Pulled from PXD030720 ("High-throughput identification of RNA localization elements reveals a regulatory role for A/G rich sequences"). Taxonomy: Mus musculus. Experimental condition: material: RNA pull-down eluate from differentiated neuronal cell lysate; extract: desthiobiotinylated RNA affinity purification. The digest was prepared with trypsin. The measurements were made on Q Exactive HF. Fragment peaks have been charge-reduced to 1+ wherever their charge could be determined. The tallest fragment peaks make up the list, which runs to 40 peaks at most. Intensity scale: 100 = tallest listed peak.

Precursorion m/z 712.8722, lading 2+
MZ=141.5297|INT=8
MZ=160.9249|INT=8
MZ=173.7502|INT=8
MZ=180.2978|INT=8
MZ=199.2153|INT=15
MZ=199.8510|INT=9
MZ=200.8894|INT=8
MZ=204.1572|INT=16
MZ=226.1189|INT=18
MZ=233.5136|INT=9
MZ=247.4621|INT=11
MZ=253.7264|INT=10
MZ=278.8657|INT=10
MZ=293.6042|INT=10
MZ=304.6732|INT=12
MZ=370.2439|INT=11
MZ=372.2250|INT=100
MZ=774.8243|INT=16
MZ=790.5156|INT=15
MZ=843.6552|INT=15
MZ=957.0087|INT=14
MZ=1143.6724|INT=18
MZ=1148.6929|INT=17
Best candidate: KLQPQDDEVPQK (confidence 60%)
Neutral mass: 1423.730 Da
Explained peaks: y3 (372.2250); b3 (370.2439)